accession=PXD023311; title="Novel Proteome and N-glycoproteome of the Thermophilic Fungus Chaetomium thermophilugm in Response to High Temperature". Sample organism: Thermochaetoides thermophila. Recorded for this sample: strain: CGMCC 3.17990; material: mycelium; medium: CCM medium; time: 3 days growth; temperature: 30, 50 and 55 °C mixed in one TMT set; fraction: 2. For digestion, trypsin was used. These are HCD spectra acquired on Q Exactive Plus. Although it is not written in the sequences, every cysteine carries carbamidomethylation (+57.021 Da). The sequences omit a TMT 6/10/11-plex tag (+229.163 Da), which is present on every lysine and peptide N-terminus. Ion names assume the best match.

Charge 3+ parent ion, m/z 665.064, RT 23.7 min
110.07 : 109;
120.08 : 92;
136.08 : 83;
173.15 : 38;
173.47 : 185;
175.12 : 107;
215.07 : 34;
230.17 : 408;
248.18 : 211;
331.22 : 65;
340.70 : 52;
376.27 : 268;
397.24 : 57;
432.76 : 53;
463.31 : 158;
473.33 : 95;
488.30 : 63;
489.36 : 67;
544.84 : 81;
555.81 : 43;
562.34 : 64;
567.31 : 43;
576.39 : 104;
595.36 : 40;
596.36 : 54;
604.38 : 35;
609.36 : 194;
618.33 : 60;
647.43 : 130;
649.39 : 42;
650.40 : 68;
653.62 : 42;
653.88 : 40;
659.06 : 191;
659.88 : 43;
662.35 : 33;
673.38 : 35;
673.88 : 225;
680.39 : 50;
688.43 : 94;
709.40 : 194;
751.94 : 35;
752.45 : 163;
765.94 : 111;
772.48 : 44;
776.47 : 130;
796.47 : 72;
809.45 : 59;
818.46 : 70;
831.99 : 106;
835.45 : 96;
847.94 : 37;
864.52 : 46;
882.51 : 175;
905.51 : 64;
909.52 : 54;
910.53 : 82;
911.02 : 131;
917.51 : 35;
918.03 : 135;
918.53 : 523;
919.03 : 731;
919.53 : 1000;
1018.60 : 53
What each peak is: 376.27 -> y(1) +K; 463.31 -> y(2) +S; 576.39 -> y(3) +L; 647.43 -> y(4) +A; 776.47 -> y(5) +E; 905.51 -> y(6) +E; 1018.60 -> y(7) +L; 688.43 -> y(8)++ +K; 796.47 -> y(10)++ +SE; 831.99 -> y(11)++ +A; 331.22 -> b(1) +T; 618.33 -> b(4) +ASE; 488.30 -> b(5)++ +K; 544.84 -> b(6)++ +L; 609.36 -> b(7)++ +E; 673.88 -> b(8)++ +E; 709.40 -> b(9)++ +A; 765.94 -> b(10)++ +L; 809.45 -> b(11)++ +S; 659.06 -> parent-H2O+++; 230.17 -> cleaved tag
Rank 1: TASEKLEEALSK - high, 99%
Mods: only the fixed ones | Calculated monoisotopic mass: 1992.1712 Da | Matched intensity: 35% | Cleavages seen: 10 of 11 | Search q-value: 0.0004 | Source protein: Tr-type G domain-containing protein (CTHT_0037850, G0S877) | Taxon: Chaetomium thermophilum | Precursor neutral mass: 1992.170 Da | Order not shown by the fragments: S3-E4